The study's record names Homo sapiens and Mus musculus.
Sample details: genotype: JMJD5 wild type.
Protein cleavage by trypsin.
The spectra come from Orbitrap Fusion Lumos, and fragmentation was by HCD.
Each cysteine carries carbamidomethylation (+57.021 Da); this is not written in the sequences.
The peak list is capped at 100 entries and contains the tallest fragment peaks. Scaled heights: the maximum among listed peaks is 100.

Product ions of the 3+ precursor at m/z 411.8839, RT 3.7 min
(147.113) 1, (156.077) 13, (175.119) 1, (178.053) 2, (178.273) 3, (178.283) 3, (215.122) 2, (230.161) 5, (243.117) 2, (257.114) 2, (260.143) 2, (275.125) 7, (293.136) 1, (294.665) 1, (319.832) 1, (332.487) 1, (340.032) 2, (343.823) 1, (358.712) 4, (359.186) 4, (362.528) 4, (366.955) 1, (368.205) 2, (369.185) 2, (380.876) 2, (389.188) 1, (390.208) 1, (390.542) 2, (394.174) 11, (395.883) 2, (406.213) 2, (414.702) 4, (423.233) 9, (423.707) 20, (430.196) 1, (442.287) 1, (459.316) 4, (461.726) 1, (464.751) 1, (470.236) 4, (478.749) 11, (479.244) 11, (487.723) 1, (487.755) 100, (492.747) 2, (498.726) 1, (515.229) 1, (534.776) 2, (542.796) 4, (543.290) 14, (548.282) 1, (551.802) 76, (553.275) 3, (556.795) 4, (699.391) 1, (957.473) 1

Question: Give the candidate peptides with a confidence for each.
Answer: MKEEQERRK, confident, 99%

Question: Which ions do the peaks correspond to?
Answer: {"y7 2+": 487.755, "y8 2+": 551.802, "y8-NH3 2+": 543.290, "y7-H2O 2+": 478.749, "y7-NH3 2+": 479.244, "y6 2+": 423.233, "y3 2+": 230.161, "y8-H2O 2+": 542.796, "y5 2+": 358.712, "y3": 459.316, "y8 3+": 368.205, "b2": 260.143, "precursor-NH3 3+": 406.213, "b2-NH3": 243.117, "b3": 389.188, "y3-NH3": 442.287, "y7-NH3": 957.473, "y5-NH3": 699.391, "y1": 147.113}